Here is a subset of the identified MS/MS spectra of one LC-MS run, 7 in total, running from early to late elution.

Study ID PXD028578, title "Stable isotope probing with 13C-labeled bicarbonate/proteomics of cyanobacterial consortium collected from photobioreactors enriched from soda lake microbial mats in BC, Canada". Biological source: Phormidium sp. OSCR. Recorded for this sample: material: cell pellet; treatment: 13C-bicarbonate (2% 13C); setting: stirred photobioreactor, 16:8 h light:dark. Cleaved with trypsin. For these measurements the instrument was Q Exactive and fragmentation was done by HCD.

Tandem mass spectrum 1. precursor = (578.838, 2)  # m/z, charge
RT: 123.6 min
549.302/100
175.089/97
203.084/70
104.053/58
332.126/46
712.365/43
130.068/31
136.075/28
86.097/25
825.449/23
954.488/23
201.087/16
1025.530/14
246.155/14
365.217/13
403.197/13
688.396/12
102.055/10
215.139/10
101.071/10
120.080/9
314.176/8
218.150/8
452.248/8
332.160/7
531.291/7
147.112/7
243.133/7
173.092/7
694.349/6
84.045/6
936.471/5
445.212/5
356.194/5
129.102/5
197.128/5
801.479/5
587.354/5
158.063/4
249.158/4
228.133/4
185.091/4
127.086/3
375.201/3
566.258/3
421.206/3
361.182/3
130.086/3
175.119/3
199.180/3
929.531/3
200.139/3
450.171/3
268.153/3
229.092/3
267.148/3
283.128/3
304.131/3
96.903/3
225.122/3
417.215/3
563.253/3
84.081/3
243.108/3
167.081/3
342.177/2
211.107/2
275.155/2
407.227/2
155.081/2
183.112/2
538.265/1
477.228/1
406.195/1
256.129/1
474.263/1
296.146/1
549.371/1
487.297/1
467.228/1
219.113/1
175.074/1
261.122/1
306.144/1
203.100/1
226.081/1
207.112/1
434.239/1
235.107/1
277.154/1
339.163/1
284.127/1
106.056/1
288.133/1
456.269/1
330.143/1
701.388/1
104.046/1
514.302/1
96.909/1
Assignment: LNQLTLIDAR
Est. probability: 0.90
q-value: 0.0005
Assigned peaks: 84.045 immonium Q-NH3, 86.097 immonium L/I, 101.071 immonium Q, 175.119 y_1+, 200.139 a_2+, 211.107 b_2-NH3+, 228.133 b_2+, 246.155 y_2+, 339.163 b_3-NH3+, 356.194 b_3+, 361.182 y_3+, 452.248 b_4-NH3+, 456.269 y_8-H2O++, 474.263 y_4+, 587.354 y_5+, 688.396 y_6+, 801.479 y_7+, 929.531 y_8+
Likely co-fragmented peptide: MAELYPSFAK/2 at m/z 578.79, with 147.112 y_1+, 203.084 b_2+, 218.150 y_2+, 332.126 b_3+, 365.217 y_3+, 445.212 b_4+, 549.302 y_5+, 712.365 y_6+, 825.449 y_7+, 954.488 y_8+, 1025.530 y_9+

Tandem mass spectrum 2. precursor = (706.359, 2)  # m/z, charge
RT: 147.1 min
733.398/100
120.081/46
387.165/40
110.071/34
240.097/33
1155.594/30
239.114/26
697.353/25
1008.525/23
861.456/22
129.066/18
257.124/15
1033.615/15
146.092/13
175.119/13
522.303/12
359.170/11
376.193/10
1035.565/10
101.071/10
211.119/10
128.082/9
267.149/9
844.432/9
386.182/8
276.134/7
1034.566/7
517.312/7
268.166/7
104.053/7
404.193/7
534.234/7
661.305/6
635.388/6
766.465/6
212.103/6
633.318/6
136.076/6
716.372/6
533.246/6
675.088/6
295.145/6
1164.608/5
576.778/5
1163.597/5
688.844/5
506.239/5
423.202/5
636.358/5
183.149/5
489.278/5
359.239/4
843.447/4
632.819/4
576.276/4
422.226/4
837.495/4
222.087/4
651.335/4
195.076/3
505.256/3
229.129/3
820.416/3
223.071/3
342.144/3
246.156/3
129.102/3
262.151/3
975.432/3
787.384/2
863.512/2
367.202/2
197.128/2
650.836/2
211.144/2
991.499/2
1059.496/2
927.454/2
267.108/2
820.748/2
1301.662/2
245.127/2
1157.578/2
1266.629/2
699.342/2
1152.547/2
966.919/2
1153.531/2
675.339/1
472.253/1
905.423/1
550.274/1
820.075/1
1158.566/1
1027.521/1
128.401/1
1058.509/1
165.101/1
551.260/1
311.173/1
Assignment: QQFFQPFINSR
Est. probability: 0.99
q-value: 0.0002
Assigned peaks: 101.071 a_1+, 120.081 immonium F, 175.119 y_1+, 229.129 a_2+, 239.114 b_2-H2O+, 240.097 b_2-NH3+, 245.127 y_2-NH3+, 257.124 b_2+, 262.151 y_2+, 267.149 int FF-CO, 276.134 int QF, 295.145 int FF, 359.170 y_3-NH3+, 367.202 y_6++, 376.193 y_3+, 386.182 b_3-H2O+, 387.165 b_3-NH3+, 404.193 b_3+, 422.226 y_7-H2O++, 423.202 int QFF, 472.253 y_4-NH3+, 489.278 y_4+, 533.246 b_4-H2O+, 534.234 b_4-NH3+, 551.260 b_4+, 633.318 y_10-H2O++, 661.305 b_5-H2O+, 697.353 precursor-H2O++, 716.372 y_6-NH3+, 733.398 y_6+, 843.447 y_7-H2O+, 844.432 y_7-NH3+, 861.456 y_7+, 905.423 b_7-H2O+, 991.499 y_8-NH3+, 1008.525 y_8+, 1155.594 y_9+, 1266.629 y_10-NH3+

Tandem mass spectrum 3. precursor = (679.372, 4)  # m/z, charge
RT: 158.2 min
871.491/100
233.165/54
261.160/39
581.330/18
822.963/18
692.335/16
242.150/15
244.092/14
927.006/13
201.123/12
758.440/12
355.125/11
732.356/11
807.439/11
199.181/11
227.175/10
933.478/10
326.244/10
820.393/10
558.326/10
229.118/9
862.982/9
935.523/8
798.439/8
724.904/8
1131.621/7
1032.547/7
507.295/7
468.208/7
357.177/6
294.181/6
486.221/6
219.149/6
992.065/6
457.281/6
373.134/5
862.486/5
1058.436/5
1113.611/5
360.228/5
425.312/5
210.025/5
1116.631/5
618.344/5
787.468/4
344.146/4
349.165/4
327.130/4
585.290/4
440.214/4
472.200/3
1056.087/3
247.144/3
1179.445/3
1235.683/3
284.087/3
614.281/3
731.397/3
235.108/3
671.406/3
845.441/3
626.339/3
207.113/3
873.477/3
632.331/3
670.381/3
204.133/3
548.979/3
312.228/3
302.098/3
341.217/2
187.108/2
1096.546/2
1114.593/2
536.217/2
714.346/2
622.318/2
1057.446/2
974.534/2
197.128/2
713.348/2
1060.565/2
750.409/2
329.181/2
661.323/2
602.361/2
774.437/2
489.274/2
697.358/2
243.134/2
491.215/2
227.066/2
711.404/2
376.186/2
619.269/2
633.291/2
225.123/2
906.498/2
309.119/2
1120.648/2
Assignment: LFVEDGALQPPFQRPIVGKDNVFK
Est. probability: 0.99
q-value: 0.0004
Assigned peaks: 197.128 y_3++, 201.123 int VE-CO, 219.149 int FV-CO, 229.118 int VE, 233.165 a_2+, 242.150 int LQ, 244.092 int DGA, 247.144 int FV, 261.160 b_2+, 284.087 int EDG-H2O, 294.181 y_2+, 302.098 int EDG, 344.146 int VED, 357.177 int DGAL, 360.228 b_3+, 373.134 int EDGA, 376.186 int FVE, 489.274 b_4+, 491.215 int FVED, 507.295 y_4+, 548.979 y_14+++, 581.330 y_15+++, 622.318 y_5+, 626.339 int PPFQR, 661.323 b_6+, 714.346 b_7-H2O+, 732.356 b_7+, 750.409 y_6+, 774.437 y_13++, 807.439 y_7+, 822.963 y_14++, 845.441 b_8+, 862.486 y_15-H2O++, 862.982 y_15-NH3++, 871.491 y_15++, 906.498 y_8+, 927.006 y_16-NH3++, 935.523 y_16++, 992.065 y_17++, 1056.087 y_19++, 1113.611 y_20++, 1116.631 y_10+

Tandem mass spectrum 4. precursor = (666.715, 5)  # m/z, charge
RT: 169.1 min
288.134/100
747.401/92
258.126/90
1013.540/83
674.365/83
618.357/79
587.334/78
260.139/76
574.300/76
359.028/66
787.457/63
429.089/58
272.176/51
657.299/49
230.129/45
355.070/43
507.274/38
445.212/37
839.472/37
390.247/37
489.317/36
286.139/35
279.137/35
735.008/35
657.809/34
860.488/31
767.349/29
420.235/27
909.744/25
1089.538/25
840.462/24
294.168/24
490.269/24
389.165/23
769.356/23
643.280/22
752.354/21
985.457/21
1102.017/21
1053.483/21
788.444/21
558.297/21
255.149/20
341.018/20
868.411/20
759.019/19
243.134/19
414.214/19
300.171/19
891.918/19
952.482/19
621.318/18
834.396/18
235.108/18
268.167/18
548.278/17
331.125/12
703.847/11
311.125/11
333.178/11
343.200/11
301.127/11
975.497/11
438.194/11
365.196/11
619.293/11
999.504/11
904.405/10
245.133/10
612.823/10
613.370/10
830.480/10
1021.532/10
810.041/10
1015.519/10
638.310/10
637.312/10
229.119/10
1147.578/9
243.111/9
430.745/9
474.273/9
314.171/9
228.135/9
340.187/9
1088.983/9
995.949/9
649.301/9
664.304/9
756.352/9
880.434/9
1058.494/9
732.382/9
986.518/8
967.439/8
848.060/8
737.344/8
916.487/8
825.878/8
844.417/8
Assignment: TTTWIWNLHADAHDFDSQTNDLEEVSRK
Est. probability: 0.90
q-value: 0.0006
Assigned peaks: 286.139 b_3-H2O+, 331.125 int DSQ, 365.196 y_6-H2O++, 390.247 y_3+, 414.214 int IWN, 430.745 y_7++, 489.317 y_4+, 612.823 b_10++, 618.357 y_5+, 664.304 y_17+++, 747.401 y_6+, 752.354 y_13-NH3++, 825.878 y_14-NH3++, 834.396 y_14++, 860.488 y_7+, 891.918 y_15++, 909.744 y_23+++, 975.497 y_8+, 995.949 y_17++, 999.504 b_8-NH3+, 1053.483 y_18++, 1088.983 y_19++, 1089.538 y_9+

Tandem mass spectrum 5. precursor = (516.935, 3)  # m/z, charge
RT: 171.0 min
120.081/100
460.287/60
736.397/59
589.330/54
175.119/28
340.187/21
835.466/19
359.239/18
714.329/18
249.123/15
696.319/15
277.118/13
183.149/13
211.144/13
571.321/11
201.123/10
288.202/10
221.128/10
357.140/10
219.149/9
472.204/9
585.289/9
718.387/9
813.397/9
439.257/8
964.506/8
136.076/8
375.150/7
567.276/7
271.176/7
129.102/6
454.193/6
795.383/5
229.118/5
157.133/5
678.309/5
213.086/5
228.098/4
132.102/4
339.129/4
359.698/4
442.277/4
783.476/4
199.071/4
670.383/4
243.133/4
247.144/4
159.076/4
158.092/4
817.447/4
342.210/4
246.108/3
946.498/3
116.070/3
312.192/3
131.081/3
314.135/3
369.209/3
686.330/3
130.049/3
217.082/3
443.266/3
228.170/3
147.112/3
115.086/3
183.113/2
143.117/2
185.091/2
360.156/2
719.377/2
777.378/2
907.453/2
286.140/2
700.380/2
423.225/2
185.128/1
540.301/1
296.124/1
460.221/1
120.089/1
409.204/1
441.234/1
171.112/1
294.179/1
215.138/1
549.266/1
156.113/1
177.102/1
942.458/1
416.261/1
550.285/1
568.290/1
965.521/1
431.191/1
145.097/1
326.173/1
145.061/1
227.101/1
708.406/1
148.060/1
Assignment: TGSEPLEVFETAIR
Est. probability: 0.99
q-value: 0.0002
Assigned peaks: 120.081 immonium F, 131.081 a_2+, 145.061 int GS, 157.133 int AI-CO, 158.092 y_1-NH3+, 159.076 b_2+, 175.119 y_1+, 183.149 int PL-CO, 185.128 int AI, 199.071 int SE-H2O, 201.123 int EV-CO, 211.144 int PL, 215.138 int LE-CO, 217.082 int SE, 219.149 int VF-CO, 227.101 int EP, 228.098 b_3-H2O+, 229.118 int EV, 243.133 int LE, 246.108 b_3+, 247.144 int VF, 249.123 int FE-CO, 271.176 y_2-NH3+, 277.118 int FE, 288.202 y_2+, 296.124 int SEP-H2O, 314.135 int SEP, 340.187 int EPL, 342.210 y_3-NH3+, 357.140 b_4-H2O+, 359.239 y_3+, 359.698 y_6-H2O++, 375.150 b_4+, 439.257 int PLEV, 442.277 y_4-H2O+, 454.193 b_5-H2O+, 460.287 y_4+, 472.204 b_5+, 567.276 b_6-H2O+, 571.321 y_5-H2O+, 585.289 b_6+, 589.330 y_5+, 686.330 a_7+, 696.319 b_7-H2O+, 714.329 b_7+, 718.387 y_6-H2O+, 719.377 y_6-NH3+, 736.397 y_6+, 795.383 b_8-H2O+, 813.397 b_8+, 817.447 y_7-H2O+, 835.466 y_7+, 942.458 b_9-H2O+, 946.498 y_8-H2O+, 964.506 y_8+

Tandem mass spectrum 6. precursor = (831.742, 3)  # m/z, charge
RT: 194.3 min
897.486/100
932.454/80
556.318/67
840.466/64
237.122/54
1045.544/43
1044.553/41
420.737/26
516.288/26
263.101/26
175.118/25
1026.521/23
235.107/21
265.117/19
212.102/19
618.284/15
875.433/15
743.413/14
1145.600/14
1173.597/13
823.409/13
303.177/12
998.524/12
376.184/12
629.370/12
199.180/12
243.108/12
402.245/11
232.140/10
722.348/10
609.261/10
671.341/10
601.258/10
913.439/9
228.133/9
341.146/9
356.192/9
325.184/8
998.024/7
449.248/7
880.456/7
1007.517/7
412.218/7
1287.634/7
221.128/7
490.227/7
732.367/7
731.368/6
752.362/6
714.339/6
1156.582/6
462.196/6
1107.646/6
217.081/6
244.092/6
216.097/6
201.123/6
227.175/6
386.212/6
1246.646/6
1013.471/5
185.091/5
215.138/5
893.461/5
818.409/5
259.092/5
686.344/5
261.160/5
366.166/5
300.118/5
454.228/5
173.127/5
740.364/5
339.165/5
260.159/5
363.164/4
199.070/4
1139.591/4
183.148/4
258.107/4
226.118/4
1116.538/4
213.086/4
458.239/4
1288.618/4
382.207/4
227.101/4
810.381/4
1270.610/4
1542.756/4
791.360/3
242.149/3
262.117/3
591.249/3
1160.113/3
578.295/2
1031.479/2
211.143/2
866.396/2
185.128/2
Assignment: TYTGGFLSGFSETTFGPNLNVQR
Est. probability: 0.99
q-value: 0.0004
Assigned peaks: 173.127 int LS-CO, 175.118 y_1+, 199.070 int SE-H2O, 201.123 int LS, 212.102 int PN, 216.097 int TGG, 217.081 int SE, 228.133 int NL, 235.107 int FS, 237.122 a_2+, 261.160 int FL, 262.117 int GGF, 265.117 b_2+, 303.177 y_2+, 325.184 int PNL, 363.164 int TGGF, 366.166 b_3+, 382.207 int GPNL, 402.245 y_3+, 420.737 y_7++, 449.248 y_8++, 462.196 b_5-H2O+, 516.288 y_4+, 609.261 b_6-H2O+, 629.370 y_5+, 722.348 b_7-H2O+, 740.364 b_7+, 743.413 y_6+, 840.466 y_7+, 866.396 b_9-H2O+, 880.456 y_8-NH3+, 897.486 y_8+, 1013.471 b_10-H2O+, 1031.479 b_10+, 1044.553 y_9+, 1145.600 y_10+, 1246.646 y_11+

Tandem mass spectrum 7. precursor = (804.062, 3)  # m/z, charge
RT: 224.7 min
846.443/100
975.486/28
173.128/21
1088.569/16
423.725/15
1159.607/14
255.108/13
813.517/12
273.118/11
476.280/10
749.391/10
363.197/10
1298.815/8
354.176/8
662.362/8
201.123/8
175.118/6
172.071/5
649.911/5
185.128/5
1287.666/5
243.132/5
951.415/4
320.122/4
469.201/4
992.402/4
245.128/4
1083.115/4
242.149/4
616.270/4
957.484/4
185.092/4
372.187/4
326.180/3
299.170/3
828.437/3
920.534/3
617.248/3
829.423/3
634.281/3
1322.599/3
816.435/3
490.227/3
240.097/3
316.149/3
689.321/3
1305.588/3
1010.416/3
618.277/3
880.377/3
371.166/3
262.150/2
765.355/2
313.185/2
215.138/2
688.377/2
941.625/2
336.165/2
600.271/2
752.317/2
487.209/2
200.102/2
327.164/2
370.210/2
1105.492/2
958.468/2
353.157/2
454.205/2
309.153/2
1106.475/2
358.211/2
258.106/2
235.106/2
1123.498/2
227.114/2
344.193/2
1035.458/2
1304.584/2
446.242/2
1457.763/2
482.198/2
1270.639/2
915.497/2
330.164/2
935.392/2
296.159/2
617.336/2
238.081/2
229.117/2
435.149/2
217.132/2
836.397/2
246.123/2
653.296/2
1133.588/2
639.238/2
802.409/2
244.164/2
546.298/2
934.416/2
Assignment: GNTVDFGDFGLQALEPSWITSR
Est. probability: 0.99
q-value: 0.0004
Assigned peaks: 172.071 b_2+, 173.128 int TV-CO, 175.118 y_1+, 185.092 int PS, 185.128 int AL, 200.102 int QA, 201.123 int TV, 215.138 int IT, 242.149 int LQ, 243.132 int LE, 255.108 b_3-H2O+, 262.150 y_2+, 273.118 b_3+, 299.170 int GLQ, 313.185 int LQA, 316.149 int TVD, 320.122 int DFG, 344.193 a_4+, 354.176 b_4-H2O+, 363.197 y_3+, 370.210 int GLQA, 372.187 b_4+, 423.725 y_7++, 435.149 int DFGD, 469.201 b_5-H2O+, 476.280 y_4+, 487.209 b_5+, 616.270 b_6-H2O+, 617.248 b_6-NH3+, 634.281 b_6+, 662.362 y_5+, 749.391 y_6+, 828.437 y_7-H2O+, 829.423 y_7-NH3+, 846.443 y_7+, 935.392 b_9-H2O+, 957.484 y_8-H2O+, 958.468 y_8-NH3+, 975.486 y_8+, 992.402 b_10-H2O+, 1010.416 b_10+, 1088.569 y_9+, 1105.492 b_11-H2O+, 1106.475 b_11-NH3+, 1123.498 b_11+, 1159.607 y_10+, 1270.639 y_11-NH3+, 1287.666 y_11+, 1304.584 b_13-H2O+, 1305.588 b_13-H2O+ isotope, 1322.599 b_13+, 1457.763 y_13+